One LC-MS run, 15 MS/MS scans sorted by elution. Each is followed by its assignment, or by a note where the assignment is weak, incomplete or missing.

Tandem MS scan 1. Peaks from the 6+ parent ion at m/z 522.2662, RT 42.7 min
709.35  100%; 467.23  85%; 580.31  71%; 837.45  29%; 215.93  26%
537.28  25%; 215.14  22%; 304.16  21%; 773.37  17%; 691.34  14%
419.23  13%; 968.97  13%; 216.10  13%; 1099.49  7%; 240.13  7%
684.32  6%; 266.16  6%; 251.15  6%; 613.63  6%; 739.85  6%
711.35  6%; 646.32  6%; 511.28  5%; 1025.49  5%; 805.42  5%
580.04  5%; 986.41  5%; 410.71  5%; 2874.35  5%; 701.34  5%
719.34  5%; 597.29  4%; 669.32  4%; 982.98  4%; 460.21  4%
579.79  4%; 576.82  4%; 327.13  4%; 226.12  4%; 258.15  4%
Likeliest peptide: no peptide assigned

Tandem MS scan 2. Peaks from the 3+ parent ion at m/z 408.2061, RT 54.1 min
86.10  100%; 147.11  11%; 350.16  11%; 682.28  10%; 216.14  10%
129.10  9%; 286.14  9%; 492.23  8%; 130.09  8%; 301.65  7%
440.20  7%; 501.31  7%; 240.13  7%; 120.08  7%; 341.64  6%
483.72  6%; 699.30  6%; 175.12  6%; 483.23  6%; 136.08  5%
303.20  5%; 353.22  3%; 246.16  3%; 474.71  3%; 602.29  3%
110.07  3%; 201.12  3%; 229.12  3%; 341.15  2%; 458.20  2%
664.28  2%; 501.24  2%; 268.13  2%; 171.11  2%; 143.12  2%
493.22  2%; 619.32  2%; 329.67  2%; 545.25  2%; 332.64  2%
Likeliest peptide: not identified

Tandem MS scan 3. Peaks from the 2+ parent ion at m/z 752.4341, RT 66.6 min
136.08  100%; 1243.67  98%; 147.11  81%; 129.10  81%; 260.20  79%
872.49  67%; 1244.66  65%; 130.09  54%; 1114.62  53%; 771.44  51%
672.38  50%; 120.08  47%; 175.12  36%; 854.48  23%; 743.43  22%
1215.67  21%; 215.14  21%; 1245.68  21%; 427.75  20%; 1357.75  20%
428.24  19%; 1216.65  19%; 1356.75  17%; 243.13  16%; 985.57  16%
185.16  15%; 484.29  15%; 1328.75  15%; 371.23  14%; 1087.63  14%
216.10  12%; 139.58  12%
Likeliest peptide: no confident match

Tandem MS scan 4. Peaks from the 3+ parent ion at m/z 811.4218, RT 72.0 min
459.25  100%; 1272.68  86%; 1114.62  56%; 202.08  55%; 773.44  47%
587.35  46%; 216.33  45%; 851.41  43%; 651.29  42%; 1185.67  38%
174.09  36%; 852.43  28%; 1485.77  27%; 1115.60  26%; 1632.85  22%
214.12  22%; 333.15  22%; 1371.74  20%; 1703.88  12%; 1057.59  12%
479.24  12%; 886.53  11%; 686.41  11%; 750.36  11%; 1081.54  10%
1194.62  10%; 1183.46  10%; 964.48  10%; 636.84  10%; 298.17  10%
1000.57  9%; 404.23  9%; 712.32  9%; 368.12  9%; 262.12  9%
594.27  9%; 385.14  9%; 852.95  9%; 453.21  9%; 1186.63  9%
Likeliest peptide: not identified

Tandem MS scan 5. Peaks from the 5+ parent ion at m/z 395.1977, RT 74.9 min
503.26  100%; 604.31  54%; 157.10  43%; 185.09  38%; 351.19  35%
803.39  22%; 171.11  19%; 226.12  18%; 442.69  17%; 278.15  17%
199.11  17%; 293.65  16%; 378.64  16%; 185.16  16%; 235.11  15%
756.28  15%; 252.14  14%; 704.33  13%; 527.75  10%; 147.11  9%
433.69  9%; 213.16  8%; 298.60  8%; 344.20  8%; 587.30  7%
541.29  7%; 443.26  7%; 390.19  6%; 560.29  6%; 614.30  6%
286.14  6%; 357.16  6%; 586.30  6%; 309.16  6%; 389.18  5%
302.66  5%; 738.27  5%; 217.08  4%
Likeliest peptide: no confident match

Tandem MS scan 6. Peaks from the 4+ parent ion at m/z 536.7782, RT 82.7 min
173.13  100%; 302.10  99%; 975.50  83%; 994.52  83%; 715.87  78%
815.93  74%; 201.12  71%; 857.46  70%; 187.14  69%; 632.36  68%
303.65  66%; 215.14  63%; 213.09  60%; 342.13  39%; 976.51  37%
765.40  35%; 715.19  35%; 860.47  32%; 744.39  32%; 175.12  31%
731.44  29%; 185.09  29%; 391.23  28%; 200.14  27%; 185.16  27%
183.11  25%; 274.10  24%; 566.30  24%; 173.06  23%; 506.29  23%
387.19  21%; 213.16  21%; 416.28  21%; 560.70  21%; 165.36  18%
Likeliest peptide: no confident match

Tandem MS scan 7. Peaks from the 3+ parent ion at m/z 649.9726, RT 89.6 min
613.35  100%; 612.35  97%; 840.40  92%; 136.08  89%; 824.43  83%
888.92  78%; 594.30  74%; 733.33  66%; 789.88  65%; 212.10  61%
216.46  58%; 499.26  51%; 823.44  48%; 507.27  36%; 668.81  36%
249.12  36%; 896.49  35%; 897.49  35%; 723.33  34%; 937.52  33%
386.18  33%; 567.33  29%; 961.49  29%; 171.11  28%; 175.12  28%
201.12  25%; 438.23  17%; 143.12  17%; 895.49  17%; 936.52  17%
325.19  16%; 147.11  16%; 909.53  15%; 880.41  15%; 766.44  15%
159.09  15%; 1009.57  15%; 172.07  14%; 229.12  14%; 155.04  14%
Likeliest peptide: unassigned
Part of the spectrum fits: RNDLIPNLLETVKGYAK [z=3] - 147.11 y1, 386.18 b3, 438.23 y4, 499.26 b4, 612.35 b5, 766.44 y7, 823.44 b7, 895.49 y8, 936.52 b8

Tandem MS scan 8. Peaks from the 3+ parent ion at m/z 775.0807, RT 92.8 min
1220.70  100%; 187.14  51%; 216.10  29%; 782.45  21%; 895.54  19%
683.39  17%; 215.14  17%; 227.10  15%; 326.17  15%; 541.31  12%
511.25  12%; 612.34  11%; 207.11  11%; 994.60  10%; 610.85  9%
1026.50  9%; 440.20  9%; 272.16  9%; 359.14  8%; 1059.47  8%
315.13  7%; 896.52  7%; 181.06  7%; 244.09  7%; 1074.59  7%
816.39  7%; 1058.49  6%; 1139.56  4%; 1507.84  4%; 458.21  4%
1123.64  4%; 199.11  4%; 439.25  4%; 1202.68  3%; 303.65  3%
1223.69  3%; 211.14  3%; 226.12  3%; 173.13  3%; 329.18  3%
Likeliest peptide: none found

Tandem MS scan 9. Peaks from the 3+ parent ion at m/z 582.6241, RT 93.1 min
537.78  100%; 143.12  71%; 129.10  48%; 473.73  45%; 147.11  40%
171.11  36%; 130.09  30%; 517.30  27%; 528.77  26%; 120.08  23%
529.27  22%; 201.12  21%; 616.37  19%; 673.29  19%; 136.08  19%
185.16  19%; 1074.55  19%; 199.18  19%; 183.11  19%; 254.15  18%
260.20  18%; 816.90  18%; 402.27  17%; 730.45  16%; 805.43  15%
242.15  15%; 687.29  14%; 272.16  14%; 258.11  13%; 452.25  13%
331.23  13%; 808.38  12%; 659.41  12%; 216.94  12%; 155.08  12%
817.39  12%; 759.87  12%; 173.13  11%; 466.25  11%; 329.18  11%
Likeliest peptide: no confident match

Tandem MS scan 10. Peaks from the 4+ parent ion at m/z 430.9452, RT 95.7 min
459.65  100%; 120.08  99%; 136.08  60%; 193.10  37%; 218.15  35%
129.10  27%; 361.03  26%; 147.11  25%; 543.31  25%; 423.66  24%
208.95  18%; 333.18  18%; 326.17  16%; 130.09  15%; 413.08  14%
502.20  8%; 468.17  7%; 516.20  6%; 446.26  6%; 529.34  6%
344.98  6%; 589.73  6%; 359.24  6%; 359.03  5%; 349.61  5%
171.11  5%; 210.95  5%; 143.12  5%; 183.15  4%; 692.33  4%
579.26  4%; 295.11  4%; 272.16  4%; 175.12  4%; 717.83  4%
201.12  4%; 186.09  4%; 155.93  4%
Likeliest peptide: unknown

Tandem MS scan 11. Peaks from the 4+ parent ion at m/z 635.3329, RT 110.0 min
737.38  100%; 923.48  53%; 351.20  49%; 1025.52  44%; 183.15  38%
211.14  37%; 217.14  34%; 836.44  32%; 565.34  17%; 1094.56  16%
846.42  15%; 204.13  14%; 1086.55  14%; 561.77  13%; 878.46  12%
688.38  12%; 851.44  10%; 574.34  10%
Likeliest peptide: no reliable match
Part of the spectrum fits: FKQVNAYATAPLFYSVGDTLFGK [z=4] - 204.13 y2, 351.20 y3, 565.34 y5, 688.38 b6, 737.38 y7, 851.44 b7, 923.48 y9, 1086.55 y10, 1094.56 b10

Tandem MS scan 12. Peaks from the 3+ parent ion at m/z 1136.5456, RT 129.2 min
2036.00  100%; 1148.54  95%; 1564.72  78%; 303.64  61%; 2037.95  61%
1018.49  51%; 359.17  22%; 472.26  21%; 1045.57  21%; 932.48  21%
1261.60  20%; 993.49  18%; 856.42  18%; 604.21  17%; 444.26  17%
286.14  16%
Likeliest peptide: no confident match

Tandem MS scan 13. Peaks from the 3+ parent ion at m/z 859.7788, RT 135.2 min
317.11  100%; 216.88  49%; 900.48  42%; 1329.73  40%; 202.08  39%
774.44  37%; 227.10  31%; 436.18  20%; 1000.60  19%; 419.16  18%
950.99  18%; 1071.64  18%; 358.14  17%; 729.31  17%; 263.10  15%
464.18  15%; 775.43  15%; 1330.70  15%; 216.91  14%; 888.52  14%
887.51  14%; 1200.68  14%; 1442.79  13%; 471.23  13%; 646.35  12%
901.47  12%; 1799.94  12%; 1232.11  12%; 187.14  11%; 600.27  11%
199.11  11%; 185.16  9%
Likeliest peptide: not identified
Part of the spectrum fits: SNDFVLTPEMLEEAILKEGEALK [z=3] - 202.08 b2, 317.11 b3, 464.18 b4, 774.44 y7, 1071.64 y10, 1200.68 y11, 1329.73 y12, 1799.94 y16

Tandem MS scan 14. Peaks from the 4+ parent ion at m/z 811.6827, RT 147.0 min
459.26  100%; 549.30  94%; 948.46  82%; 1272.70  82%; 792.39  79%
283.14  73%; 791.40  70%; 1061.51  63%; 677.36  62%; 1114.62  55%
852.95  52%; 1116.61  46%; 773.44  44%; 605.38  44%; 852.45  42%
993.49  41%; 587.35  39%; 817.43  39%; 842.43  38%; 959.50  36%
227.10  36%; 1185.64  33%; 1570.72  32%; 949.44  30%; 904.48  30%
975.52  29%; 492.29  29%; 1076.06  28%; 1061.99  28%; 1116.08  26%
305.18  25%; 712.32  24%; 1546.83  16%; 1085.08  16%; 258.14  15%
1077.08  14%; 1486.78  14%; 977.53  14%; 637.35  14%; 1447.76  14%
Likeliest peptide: no confident match

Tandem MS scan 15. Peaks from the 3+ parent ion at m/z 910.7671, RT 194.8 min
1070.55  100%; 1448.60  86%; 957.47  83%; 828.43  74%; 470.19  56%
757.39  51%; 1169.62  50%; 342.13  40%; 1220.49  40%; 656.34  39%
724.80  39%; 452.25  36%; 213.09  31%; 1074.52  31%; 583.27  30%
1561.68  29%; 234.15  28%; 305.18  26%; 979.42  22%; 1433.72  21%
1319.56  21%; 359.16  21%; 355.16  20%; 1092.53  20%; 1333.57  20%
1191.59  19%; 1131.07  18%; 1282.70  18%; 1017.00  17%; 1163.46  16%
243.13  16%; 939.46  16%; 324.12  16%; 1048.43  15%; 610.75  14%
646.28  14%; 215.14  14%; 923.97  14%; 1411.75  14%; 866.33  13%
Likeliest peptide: no confident match

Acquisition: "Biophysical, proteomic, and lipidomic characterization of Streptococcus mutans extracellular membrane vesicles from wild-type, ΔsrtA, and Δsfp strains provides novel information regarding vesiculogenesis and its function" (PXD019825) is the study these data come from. The sample is from Streptococcus mutans serotype C. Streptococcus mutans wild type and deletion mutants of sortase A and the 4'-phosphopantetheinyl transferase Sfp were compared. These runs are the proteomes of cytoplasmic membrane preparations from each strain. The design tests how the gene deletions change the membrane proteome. Sample details: material: cytoplasmic membrane; medium: Terleckyj defined medium; genotype: srtA deletion. Proteolytic enzyme: trypsin. Measured on Q Exactive HF.